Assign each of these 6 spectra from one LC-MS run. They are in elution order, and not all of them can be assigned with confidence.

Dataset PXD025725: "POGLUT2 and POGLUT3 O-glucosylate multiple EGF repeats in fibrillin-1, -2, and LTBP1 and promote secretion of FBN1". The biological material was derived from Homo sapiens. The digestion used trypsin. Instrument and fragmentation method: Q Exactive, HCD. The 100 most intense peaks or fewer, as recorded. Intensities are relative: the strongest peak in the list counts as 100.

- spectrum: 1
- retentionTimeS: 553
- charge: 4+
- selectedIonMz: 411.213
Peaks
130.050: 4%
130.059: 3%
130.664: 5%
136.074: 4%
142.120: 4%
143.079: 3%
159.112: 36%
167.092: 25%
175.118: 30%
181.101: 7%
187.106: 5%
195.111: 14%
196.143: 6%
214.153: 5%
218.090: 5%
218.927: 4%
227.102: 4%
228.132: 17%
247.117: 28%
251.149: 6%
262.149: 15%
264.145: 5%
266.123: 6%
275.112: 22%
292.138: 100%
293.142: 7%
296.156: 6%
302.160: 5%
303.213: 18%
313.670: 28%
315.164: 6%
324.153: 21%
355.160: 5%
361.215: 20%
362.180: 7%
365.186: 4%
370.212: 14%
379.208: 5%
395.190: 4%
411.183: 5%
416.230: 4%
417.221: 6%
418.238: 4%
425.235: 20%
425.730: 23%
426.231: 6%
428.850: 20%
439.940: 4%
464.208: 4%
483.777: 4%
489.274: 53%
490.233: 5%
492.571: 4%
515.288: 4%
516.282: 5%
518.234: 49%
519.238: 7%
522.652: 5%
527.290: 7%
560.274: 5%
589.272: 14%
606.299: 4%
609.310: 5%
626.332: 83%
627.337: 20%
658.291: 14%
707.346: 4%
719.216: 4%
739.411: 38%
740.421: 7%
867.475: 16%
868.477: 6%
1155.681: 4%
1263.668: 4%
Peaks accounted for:
175.118  y1
262.149  y2
361.215  y3
489.274  y4
626.332  y5
313.670  y5++
739.411  y6
370.212  y6++
867.475  y7
483.777  y8++
527.290  y9++
292.138  b2
518.234  b4
589.272  b5
609.310  y5-NH3
425.235  y7-H2O++
425.730  y7-NH3++
658.291  b6-H2O
167.092  a1
264.145  a2
159.112  internal-SV-CO
187.106  internal-SV
195.111  internal-PP
227.102  internal-PE
228.132  internal-VQ
251.149  internal-IH
266.123  internal-HQ
315.164  internal-SVQ
324.153  internal-PPE
379.208  internal-QIH
395.190  internal-PPEA
293.142  b2 isotope
426.231  y7-NH3++ isotope
519.238  b4 isotope
627.337  y5 isotope
740.421  y6 isotope
868.477  y7 isotope
What it could be:
* H(cam)PPEASVQIHQVSR (confidence 60%)
* (cam)-HPPEASVQIHQVSR (confidence 10%)

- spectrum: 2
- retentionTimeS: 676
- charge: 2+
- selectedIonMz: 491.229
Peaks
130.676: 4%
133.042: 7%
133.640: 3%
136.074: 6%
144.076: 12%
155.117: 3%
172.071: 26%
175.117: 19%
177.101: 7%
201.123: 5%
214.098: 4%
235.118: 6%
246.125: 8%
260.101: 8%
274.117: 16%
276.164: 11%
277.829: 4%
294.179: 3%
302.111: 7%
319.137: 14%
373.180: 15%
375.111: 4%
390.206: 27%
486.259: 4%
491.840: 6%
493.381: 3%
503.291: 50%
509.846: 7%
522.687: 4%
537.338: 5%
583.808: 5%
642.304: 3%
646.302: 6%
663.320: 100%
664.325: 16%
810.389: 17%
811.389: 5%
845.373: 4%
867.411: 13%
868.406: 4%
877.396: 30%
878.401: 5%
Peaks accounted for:
175.117  y1
276.164  y2
390.206  y3
503.291  y4
663.320  y5
810.389  y6
867.411  y7
172.071  b2
319.137  b3
373.180  y3-NH3
486.259  y4-NH3
646.302  y5-NH3
302.111  b3-NH3
144.076  a2
133.042  imm C(cam)
664.325  y5 isotope
811.389  y6 isotope
What it could be:
* NGFC(cam)LNTR (confidence 99%)
Elemental formula: C40H64N14O13S; Calculated mass: 980.4498 Da; Share of listed intensity explained: 69%; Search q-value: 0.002; Source protein: Latent-transforming growth factor beta-binding protein 1 (LTBP1, Q14766); Residues: 1438-1445

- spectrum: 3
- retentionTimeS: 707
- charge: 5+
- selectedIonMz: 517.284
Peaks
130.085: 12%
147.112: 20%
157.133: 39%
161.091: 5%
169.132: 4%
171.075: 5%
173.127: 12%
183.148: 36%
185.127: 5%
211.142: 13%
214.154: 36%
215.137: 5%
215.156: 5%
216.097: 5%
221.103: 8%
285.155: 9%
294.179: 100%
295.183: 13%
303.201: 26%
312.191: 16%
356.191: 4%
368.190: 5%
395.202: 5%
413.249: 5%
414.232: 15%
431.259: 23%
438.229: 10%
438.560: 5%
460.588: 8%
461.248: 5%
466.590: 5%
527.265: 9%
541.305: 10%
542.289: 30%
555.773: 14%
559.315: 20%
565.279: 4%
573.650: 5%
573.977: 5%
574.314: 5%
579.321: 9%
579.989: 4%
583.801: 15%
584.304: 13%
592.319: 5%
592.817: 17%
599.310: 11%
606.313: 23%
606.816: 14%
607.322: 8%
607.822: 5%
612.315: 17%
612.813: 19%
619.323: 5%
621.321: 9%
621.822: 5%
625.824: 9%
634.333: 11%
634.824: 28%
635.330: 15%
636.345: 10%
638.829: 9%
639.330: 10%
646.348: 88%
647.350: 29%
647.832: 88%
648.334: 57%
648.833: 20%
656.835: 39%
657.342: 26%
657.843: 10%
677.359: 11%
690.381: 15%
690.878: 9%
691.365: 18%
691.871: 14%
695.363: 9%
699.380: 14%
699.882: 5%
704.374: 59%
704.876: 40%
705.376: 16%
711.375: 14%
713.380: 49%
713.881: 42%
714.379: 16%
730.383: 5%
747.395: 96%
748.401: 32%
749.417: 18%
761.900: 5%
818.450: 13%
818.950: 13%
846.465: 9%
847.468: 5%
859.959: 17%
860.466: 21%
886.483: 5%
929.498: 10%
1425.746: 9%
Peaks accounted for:
147.112  y1
303.201  y3
431.259  y4
559.315  y5
646.348  y6
747.395  y7
846.465  y8
579.321  y11++
185.127  b2
636.345  b6
749.417  b7
886.483  b8
606.313  b11++
656.835  b12++
438.229  b12+++
1425.746  b13
713.380  b13++
761.900  b14++
818.450  b15++
130.085  y1-NH3
413.249  y4-H2O
414.232  y4-NH3
542.289  y5-NH3
929.498  y9-H2O
647.832  b12-H2O++
704.374  b13-H2O++
859.959  b16-H2O++
157.133  a2
214.154  a3
183.148  internal-LP-CO
211.142  internal-LP
215.137  internal-TL
216.097  internal-SQ
285.155  internal-QGV
294.179  internal-TLP-H2O
312.191  internal-TLP
395.202  internal-TH(cam)V
215.156  a3 isotope
295.183  internal-TLP-H2O isotope
438.560  b12+++ isotope
606.816  b11++ isotope
607.322  b11++ 2nd isotope
607.822  b11++ 3rd isotope
647.350  y6 isotope
648.334  b12-H2O++ isotope
648.833  b12-H2O++ 2nd isotope
657.342  b12++ isotope
657.843  b12++ 2nd isotope
704.876  b13-H2O++ isotope
705.376  b13-H2O++ 2nd isotope
713.881  b13++ isotope
714.379  b13++ 2nd isotope
748.401  y7 isotope
818.950  b15++ isotope
847.468  y8 isotope
860.466  b16-H2O++ isotope
What it could be:
* ALGTH(cam)VIHSTHTLPLTVTSQQGVK (confidence 65%)
* (cam)-ALGTHVIHSTHTLPLTVTSQQGVK (confidence 5%)

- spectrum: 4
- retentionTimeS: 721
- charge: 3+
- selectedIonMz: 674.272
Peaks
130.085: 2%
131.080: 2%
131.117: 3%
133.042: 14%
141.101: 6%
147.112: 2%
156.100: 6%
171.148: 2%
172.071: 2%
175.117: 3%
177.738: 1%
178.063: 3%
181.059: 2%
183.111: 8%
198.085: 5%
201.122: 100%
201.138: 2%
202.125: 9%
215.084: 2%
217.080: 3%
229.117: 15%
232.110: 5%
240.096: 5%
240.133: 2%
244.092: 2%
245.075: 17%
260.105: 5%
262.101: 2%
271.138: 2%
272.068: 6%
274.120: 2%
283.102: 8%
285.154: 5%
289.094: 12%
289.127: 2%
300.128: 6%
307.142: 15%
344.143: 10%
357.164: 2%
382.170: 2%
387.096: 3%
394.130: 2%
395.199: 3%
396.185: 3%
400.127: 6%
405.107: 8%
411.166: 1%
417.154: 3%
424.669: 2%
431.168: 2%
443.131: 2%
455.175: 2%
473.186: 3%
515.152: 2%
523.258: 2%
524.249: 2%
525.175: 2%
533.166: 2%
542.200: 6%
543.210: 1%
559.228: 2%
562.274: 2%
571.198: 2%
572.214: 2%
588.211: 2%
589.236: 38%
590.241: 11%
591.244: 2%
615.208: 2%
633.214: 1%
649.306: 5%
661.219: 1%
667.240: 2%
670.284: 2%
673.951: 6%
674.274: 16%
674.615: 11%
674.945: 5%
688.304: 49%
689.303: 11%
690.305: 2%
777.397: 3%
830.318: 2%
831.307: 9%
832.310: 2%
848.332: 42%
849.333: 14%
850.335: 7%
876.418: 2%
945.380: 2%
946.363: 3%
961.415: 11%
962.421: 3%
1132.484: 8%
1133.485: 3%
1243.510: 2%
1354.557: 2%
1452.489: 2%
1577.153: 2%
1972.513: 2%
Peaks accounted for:
147.112  y1
307.142  y2
589.236  y5
688.304  y6
848.332  y7
424.669  y7++
961.415  y8
1132.484  y10
229.117  b2
344.143  b3
473.186  b4
633.214  b5
130.085  y1-NH3
572.214  y5-NH3
831.307  y7-NH3
1243.510  y11-NH3
455.175  b4-H2O
615.208  b5-H2O
201.122  a2
674.274  parent+++
172.071  internal-GN
217.080  internal-DE-CO
232.110  internal-C(cam)V-CO
245.075  internal-DE
260.105  internal-C(cam)V
274.120  internal-LC(cam)
283.102  internal-N(-nh3)GQ
285.154  internal-GNL
289.094  internal-C(cam)Q
300.128  internal-QGN
382.170  internal-VN(-nh3)GQ
387.096  internal-DEC(cam)-H2O
405.107  internal-DEC(cam)
417.154  internal-C(cam)QQ
443.131  internal-N(-nh3)GQC(cam)
533.166  internal-DEC(cam)Q
133.042  imm C(cam)
202.125  a2 isotope
590.241  y5 isotope
591.244  y5 2nd isotope
689.303  y6 isotope
690.305  y6 2nd isotope
832.310  y7-NH3 isotope
849.333  y7 isotope
850.335  y7 2nd isotope
962.421  y8 isotope
1133.485  y10 isotope
What it could be:
* DIDEC(cam)QQGNLC(cam)VN(-nh3)GQC(cam)K (confidence 45%)
* DIDEC(cam)QQGNLC(cam)VNGQ(-nh3)C(cam)K (confidence 25%)

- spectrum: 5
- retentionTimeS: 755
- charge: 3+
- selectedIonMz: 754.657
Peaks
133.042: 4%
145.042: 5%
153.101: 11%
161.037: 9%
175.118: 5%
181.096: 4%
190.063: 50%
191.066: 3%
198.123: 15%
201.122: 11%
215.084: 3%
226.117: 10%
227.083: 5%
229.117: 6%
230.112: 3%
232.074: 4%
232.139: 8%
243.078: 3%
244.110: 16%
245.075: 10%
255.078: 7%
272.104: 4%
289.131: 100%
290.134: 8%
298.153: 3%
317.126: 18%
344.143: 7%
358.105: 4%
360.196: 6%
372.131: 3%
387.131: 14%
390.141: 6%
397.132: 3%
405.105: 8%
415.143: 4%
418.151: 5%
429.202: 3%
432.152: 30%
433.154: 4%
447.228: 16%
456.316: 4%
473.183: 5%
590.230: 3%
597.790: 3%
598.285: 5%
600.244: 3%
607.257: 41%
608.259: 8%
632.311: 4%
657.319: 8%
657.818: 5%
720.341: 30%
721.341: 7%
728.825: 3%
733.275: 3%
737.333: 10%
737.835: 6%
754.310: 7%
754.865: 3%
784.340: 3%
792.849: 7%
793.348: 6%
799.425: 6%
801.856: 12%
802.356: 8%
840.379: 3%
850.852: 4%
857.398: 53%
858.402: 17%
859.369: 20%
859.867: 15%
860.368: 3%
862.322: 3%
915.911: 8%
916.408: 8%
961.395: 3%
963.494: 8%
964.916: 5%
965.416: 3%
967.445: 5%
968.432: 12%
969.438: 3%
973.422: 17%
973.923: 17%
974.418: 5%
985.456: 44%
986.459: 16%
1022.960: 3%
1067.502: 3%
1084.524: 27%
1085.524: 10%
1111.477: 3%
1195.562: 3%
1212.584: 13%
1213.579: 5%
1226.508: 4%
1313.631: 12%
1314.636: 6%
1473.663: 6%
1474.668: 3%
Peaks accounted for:
175.118  y1
232.139  y2
360.196  y3
447.228  y4
607.257  y5
720.341  y6
857.398  y7
429.202  y7++
985.456  y8
1084.524  y9
1212.584  y10
1313.631  y11
657.319  y11++
1473.663  y12
737.333  y12++
801.856  y13++
859.369  y14++
915.911  y15++
973.422  y16++
1022.960  y17++
317.126  b2
432.152  b3
590.230  y5-NH3
840.379  y7-NH3
967.445  y8-H2O
968.432  y8-NH3
1067.502  y9-NH3
1195.562  y10-NH3
597.790  y10-H2O++
598.285  y10-NH3++
728.825  y12-NH3++
792.849  y13-H2O++
850.852  y14-NH3++
964.916  y16-NH3++
190.063  a1
289.131  a2
201.122  internal-DI-CO
229.117  internal-DI
230.112  internal-TQ
245.075  internal-DE
344.143  internal-DID
372.131  internal-C(cam)TQ-H2O
390.141  internal-C(cam)TQ
405.105  internal-DEC(cam)
473.183  internal-DIDE
133.042  imm C(cam)
191.066  a1 isotope
290.134  a2 isotope
433.154  b3 isotope
608.259  y5 isotope
657.818  y11++ isotope
721.341  y6 isotope
737.835  y12++ isotope
793.348  y13-H2O++ isotope
802.356  y13++ isotope
858.402  y7 isotope
859.867  y14++ isotope
860.368  y14++ 2nd isotope
916.408  y15++ isotope
965.416  y16-NH3++ isotope
969.438  y8-NH3 isotope
973.923  y16++ isotope
974.418  y16++ 2nd isotope
986.459  y8 isotope
1085.524  y9 isotope
1213.579  y10 isotope
1314.636  y11 isotope
1474.668  y12 isotope
What it could be:
* (cam)-C(cam)VDIDEC(cam)TQVQHLC(cam)SQGR (confidence 70%)

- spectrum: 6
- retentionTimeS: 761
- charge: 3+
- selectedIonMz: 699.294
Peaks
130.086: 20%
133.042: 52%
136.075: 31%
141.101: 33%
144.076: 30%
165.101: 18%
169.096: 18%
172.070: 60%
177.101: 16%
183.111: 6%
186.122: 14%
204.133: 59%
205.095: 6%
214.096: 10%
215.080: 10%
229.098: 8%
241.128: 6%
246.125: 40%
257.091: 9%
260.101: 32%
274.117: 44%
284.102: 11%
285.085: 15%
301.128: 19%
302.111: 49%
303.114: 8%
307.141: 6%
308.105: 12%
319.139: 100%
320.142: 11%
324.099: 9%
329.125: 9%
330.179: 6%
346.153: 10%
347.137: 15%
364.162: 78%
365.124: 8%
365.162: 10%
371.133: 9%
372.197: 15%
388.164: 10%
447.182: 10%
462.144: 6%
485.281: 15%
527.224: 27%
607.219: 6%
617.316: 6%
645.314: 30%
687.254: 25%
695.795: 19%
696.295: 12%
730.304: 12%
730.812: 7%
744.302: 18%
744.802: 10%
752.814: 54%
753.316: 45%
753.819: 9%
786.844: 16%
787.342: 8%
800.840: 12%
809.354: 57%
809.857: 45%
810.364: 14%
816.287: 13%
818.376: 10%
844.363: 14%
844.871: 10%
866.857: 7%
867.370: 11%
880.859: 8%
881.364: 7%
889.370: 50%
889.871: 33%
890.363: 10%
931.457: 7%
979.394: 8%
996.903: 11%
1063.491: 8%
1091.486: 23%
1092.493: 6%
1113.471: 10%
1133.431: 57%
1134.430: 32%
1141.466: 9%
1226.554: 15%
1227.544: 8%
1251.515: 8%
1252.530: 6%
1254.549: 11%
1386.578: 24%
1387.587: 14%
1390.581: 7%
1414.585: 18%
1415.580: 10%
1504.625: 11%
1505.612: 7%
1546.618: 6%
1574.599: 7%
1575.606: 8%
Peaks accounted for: -
What it could be: unidentified